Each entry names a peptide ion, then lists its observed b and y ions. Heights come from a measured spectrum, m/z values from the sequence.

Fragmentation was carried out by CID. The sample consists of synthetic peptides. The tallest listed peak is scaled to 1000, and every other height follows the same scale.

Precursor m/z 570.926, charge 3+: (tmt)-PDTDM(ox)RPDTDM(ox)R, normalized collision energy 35
#1 322.154	510 y2
#2 442.250	150 b2
#3 481.234	50 b6 2+
#4 527.226	870 y8 2+
#5 529.761	20 b7 2+
#6 538.229	100 y4
#7 543.298	30 b3
#8 587.274	150 b8 2+
#9 635.264	90 y10 2+
#10 658.325	830 b4
#11 695.311	1000 b10 2+
#12 750.309	30 y6
#13 768.829	20 b11 2+

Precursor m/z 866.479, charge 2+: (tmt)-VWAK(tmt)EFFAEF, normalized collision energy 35
#1 329.239	130 b1
#2 515.318	80 b2
#3 536.831	320 b5 2+
#4 586.355	60 b3
#5 609.324	20 y8 2+
#6 610.366	470 b6 2+
#7 660.303	30 y5
#8 683.900	850 b7 2+
#9 702.363	20 y9 2+
#10 719.418	850 b8 2+
#11 783.940	1000 b9 2+
#12 789.345	30 y6
#13 943.613	60 b4
#14 1072.656	60 b5
#15 1146.603	110 y7
#16 1217.640	90 y8
#17 1219.724	40 b6
#18 1366.792	30 b7
#19 1403.720	210 y9
#20 1437.829	10 b8

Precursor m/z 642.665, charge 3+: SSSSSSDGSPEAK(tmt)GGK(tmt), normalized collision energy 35
#1 376.276	10 y1
#2 424.292	90 y4 2+
#3 433.297	40 y2
#4 436.167	10 b5
#5 459.810	120 y5 2+
#6 490.319	160 y3
#7 523.199	20 b6
#8 524.332	20 y6 2+
#9 572.858	1000 y7 2+
#10 616.374	180 y8 2+
#11 702.398	200 y10 2+
#12 718.839	100 b13 2+
#13 745.914	330 y11 2+
#14 747.349	150 b14 2+
#15 782.280	70 b9
#16 789.430	140 y12 2+
#17 832.946	70 y13 2+
#18 876.462	50 y14 2+
#19 1008.375	10 b11

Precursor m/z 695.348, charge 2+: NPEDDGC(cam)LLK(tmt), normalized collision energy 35
#1 212.103	20 b2
#2 341.146	40 b3
#3 376.276	950 y1
#4 456.173	80 b4
#5 467.765	30 y6 2+
#6 489.360	670 y2
#7 525.279	20 y7 2+
#8 571.199	130 b5
#9 589.800	120 y8 2+
#10 602.444	430 y3
#11 628.221	120 b6
#12 638.326	1000 y9 2+
#13 762.474	160 y4
#14 788.252	150 b7
#15 819.496	310 y5
#16 901.336	220 b8
#17 934.523	230 y6
#18 1014.420	320 b9
#19 1049.550	350 y7
#20 1178.592	70 y8

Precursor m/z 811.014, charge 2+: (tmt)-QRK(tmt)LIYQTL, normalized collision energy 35
#1 358.229	30 b1
#2 492.840	180 b4 2+
#3 514.330	40 b2
#4 549.382	230 b5 2+
#5 630.913	370 b6 2+
#6 632.403	70 y8 2+
#7 694.943	1000 b7 2+
#8 745.466	520 b8 2+
#9 871.588	10 b3
#10 984.672	40 b4
#11 1097.756	100 b5
#12 1107.698	50 y7
#13 1260.819	80 b6
#14 1263.799	20 y8
#15 1388.878	20 b7

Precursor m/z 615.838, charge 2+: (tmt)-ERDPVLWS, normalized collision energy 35
#1 292.129	100 y2
#2 359.213	60 b1
#3 364.200	20 b4 2+
#4 405.213	50 y3
#5 413.735	250 b5 2+
#6 470.277	830 b6 2+
#7 504.282	10 y4
#8 515.314	110 b2
#9 563.316	1000 b7 2+
#10 601.334	320 y5
#11 630.341	720 b3
#12 727.394	10 b4
#13 826.462	210 b5
#14 872.462	50 y7
#15 939.546	620 b6

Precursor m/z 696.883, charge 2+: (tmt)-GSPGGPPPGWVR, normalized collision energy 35
#1 274.187	20 y2
#2 287.192	180 b1
#3 356.200	80 y6 2+
#4 374.224	470 b2
#5 404.727	20 y7 2+
#6 460.267	20 y3
#7 471.276	20 b3
#8 510.275	30 y10 2+
#9 517.288	30 y4
#10 528.298	130 b4
#11 553.791	40 y11 2+
#12 585.319	610 b5
#13 614.341	90 y5
#14 682.372	240 b6
#15 711.394	100 y6
#16 779.425	60 b7
#17 808.446	340 y7
#18 865.468	160 y8
#19 922.489	130 y9
#20 933.499	200 b9
#21 1019.542	1000 y10
#22 1106.574	120 y11
#23 1119.578	150 b10
#24 1218.647	220 b11

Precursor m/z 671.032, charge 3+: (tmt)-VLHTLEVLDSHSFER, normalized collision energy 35
#1 290.194	80 b3 2+
#2 304.162	10 y2
#3 329.239	70 b1
#4 338.164	20 y5 2+
#5 340.718	190 b4 2+
#6 381.680	70 y6 2+
#7 397.260	80 b5 2+
#8 439.194	90 y7 2+
#9 442.323	150 b2
#10 451.230	60 y3
#11 461.782	1000 b6 2+
#12 495.736	50 y8 2+
#13 511.316	400 b7 2+
#14 538.262	200 y4
#15 545.270	110 y9 2+
#16 567.858	60 b8 2+
#17 579.382	140 b3
#18 609.791	40 y10 2+
#19 625.371	290 b9 2+
#20 675.321	40 y5
#21 680.429	60 b4
#22 716.857	60 y12 2+
#23 737.417	70 b11 2+
#24 762.353	260 y6
#25 780.933	70 b12 2+
#26 785.386	30 y13 2+
#27 793.513	50 b5
#28 841.928	40 y14 2+
#29 854.467	30 b13 2+
#30 877.380	430 y7
#31 918.988	200 b14 2+
#32 922.556	70 b6
#33 990.464	290 y8
#34 1021.624	40 b7
#35 1089.532	110 y9
#36 1134.708	20 b8
#37 1218.575	90 y10
#38 1249.735	40 b9
#39 1331.659	20 y11

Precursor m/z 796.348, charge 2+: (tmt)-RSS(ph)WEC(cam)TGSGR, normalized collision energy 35
#1 232.140	40 y2
#2 319.172	20 y3
#3 376.194	500 y4
#4 383.661	30 y7 2+
#5 386.271	350 b1
#6 473.303	180 b2
#7 476.701	50 y8 2+
#8 477.242	110 y5
#9 478.215	40 b5 2+
#10 558.231	50 b6 2+
#11 560.200	90 y9 2+
#12 603.716	60 y10 2+
#13 608.755	450 b7 2+
#14 637.272	590 y6
#15 640.302	90 b3
#16 680.781	130 b9 2+
#17 709.292	160 b10 2+
#18 766.315	1000 y7
#19 826.381	60 b4
#20 952.394	570 y8
#21 955.424	340 b5
#22 1115.454	70 b6
#23 1119.392	190 y9
#24 1206.425	190 y10
#25 1273.523	20 b8
#26 1360.555	20 b9
#27 1417.577	70 b10

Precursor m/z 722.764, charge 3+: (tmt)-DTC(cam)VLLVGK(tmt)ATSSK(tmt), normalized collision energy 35
#1 345.197	350 b1
#2 376.276	320 y1
#3 446.245	140 b2
#4 463.308	300 y2
#5 540.345	270 y6 2+
#6 550.340	380 y3
#7 568.856	1000 y7 2+
#8 606.275	250 b3
#9 618.390	640 y8 2+
#10 651.387	620 y4
#11 674.932	490 y9 2+
#12 705.344	530 b4
#13 731.474	320 y10 2+
#14 758.452	570 b10 2+
#15 781.008	280 y11 2+
#16 808.976	260 b11 2+
#17 818.428	690 b5
#18 852.492	270 b12 2+
#19 861.023	450 y12 2+
#20 896.008	240 b13 2+
#21 911.547	500 y13 2+
#22 931.512	590 b6
#23 1030.580	460 b7
#24 1079.682	110 y6
#25 1087.602	90 b8
#26 1136.704	380 y7
#27 1235.772	110 y8
#28 1348.856	50 y9
#29 1461.940	80 y10
#30 1616.945	20 b11

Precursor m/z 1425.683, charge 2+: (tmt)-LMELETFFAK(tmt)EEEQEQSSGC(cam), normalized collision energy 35
#1 474.295	70 b2
#2 538.193	30 y5
#3 603.337	290 b3
#4 667.235	20 y6
#5 716.421	220 b4
#6 770.343	70 y11 2+
#7 795.294	40 y7
#8 805.862	10 y12 2+
#9 834.975	80 b10 2+
#10 845.464	350 b5
#11 879.396	10 y13 2+
#12 899.497	240 b11 2+
#13 924.336	50 y8
#14 946.512	330 b6
#15 952.930	30 y14 2+
#16 964.018	190 b12 2+
#17 1003.454	50 y15 2+
#18 1028.539	340 b13 2+
#19 1053.379	110 y9
#20 1092.569	450 b14 2+
#21 1093.580	320 b7
#22 1124.517	70 y17 2+
#23 1157.090	740 b15 2+
#24 1182.422	70 y10
#25 1189.039	20 y18 2+
#26 1221.119	1000 b16 2+
#27 1240.649	370 b8
#28 1254.559	40 y19 2+
#29 1264.635	420 b17 2+
#30 1308.151	220 b18 2+
#31 1311.686	310 b9
#32 1336.662	480 b19 2+
#33 1539.679	280 y11
#34 1610.717	300 y12
#35 1668.943	220 b10
#36 1757.785	220 y13
#37 1797.986	200 b11
#38 1904.853	110 y14
#39 1927.029	100 b12

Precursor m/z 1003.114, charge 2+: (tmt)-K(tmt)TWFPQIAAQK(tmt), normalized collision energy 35
#1 376.276	200 y1
#2 504.334	140 y2
#3 559.842	90 b5 2+
#4 575.371	260 y3
#5 587.428	380 b1
#6 623.871	130 b6 2+
#7 646.409	280 y4
#8 680.413	30 b7 2+
#9 688.476	140 b2
#10 715.932	50 b8 2+
#11 751.450	90 b9 2+
#12 759.493	150 y5
#13 815.479	80 b10 2+
#14 874.555	310 b3
#15 887.551	40 y6
#16 984.604	1000 y7
#17 1021.624	550 b4
#18 1118.676	20 b5
#19 1131.672	310 y8
#20 1246.735	140 b6
#21 1317.752	200 y9
#22 1359.819	200 b7
#23 1418.799	340 y10
#24 1430.856	160 b8
#25 1501.893	120 b9
#26 1629.952	140 b10

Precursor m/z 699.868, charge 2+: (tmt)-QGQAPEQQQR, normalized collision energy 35
#1 303.178	20 y2
#2 358.229	300 b1
#3 415.250	140 b2
#4 431.236	70 y3
#5 543.309	570 b3
#6 559.295	720 y4
#7 614.346	1000 b4
#8 688.337	50 y5
#9 711.399	20 b5
#10 785.390	780 y6
#11 840.441	640 b6
#12 856.427	430 y7
#13 968.500	240 b7
#14 984.486	90 y8
#15 1041.507	810 y9
#16 1096.558	200 b8
#17 1224.617	190 b9

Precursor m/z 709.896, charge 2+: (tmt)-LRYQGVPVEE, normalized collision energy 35
#1 277.103	20 y2
#2 343.254	20 b1
#3 424.253	30 b5 2+
#4 473.224	210 y4
#5 473.787	100 b6 2+
#6 499.355	10 b2
#7 522.314	130 b7 2+
#8 572.293	220 y5
#9 629.314	20 y6
#10 636.369	1000 b9 2+
#11 662.419	20 b3
#12 790.477	30 b4
#13 847.499	30 b5
#14 920.436	20 y8
#15 946.567	370 b6
#16 1076.537	20 y9
#17 1142.688	50 b8